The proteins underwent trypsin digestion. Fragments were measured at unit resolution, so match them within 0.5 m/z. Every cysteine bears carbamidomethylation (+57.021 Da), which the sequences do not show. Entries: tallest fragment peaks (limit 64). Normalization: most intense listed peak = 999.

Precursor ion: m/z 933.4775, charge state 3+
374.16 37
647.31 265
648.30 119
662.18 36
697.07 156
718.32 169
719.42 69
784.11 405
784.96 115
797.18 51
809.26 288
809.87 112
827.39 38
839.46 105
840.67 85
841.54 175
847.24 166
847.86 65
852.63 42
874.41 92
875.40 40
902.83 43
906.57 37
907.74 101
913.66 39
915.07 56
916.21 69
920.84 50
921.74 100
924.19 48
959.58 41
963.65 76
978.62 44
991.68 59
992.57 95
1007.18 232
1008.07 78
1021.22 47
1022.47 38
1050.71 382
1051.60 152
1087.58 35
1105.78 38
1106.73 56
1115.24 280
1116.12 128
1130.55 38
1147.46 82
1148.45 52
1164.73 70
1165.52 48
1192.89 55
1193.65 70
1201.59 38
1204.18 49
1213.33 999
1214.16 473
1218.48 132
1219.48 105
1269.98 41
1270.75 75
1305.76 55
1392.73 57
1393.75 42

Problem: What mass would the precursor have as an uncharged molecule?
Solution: With 1.00728 as the proton mass, (m/z − 1.00728) × 3 = 2797.411 Da.

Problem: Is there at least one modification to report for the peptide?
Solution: No, none to report.

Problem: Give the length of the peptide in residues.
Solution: Peptide length = 26 residues.

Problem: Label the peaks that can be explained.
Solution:
839.46 y7
1392.73 y12
697.07 y12²⁺
797.18 y14²⁺
978.62 y17²⁺
1007.18 y18²⁺
1050.71 y19²⁺
1115.24 y20²⁺
1213.33 y22²⁺
1305.76 y24²⁺
374.16 b4
647.31 b13²⁺
809.26 b16²⁺ or y22³⁺
847.24 y23³⁺ or y15²⁺
1393.75 y12 M+1

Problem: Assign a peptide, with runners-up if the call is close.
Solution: STANPVESGDFTSIPLEVDPEQPIKK, probability 0.99

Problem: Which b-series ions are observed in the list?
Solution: b4 and b13.

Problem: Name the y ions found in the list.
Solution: y7, y12, y14, y17, y18, y19, y20, y22 and y24.

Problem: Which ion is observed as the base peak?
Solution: The signal at m/z 1213.33 corresponds to y22²⁺, namely the last 22 residues (PVESGDFTSIPLEVDPEQPIKK), charge 2+.

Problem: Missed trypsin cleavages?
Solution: 1: after K25.